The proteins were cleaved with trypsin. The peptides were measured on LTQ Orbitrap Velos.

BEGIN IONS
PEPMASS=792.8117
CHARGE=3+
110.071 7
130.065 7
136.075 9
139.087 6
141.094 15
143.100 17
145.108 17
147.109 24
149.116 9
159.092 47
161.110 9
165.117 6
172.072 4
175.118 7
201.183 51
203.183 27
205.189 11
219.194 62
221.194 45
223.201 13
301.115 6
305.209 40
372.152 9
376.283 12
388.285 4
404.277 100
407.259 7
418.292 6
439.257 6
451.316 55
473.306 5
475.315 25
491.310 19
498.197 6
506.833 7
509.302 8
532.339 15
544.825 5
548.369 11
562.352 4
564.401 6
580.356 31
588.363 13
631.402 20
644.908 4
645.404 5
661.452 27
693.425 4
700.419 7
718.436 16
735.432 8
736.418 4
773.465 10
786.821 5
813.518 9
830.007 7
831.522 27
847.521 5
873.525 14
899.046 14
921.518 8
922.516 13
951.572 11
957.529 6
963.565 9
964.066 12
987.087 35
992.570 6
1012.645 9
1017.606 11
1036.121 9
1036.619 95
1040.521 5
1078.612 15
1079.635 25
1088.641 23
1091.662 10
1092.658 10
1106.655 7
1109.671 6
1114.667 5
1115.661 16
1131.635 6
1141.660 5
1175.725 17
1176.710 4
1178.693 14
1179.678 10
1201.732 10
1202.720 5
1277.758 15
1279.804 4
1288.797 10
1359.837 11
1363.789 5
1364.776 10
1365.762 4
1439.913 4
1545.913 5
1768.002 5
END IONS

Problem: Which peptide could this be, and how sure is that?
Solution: (+304.21)-VAGVSLWALYK(+304.21)EK(+304.21)
Probability correct: 99%

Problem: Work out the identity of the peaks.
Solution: immonium Y (136.08); immonium W (159.09); cleaved tag (305.21); a1+ (376.28); b1+ (404.28); y1+ (451.32); b2+ (475.32); y3++ (506.83); b3+ (532.34); y2-H2O+ (562.35); y2+ (580.36); y4++ (588.36); b4+ (631.40); y5++ (644.91); y5++ M+1 (645.40); b5-H2O+ (700.42); b5+ (718.44); y7++ (773.47); parent-H2O+++ (786.82); b6-H2O+ (813.52); y8++ (830.01); b6+ (831.52); y9++ (873.53); b11++ (899.05); y11++ (951.57); b12++ (963.57); b12++ M+1 (964.07); y12++ (987.09); y3+ (1012.65); b7+ (1017.61); b8+ (1088.64); y4+ (1175.73); b9+ (1201.73); y5+ (1288.80); y6+ (1359.84); b10+ (1364.78); y7+ (1545.91)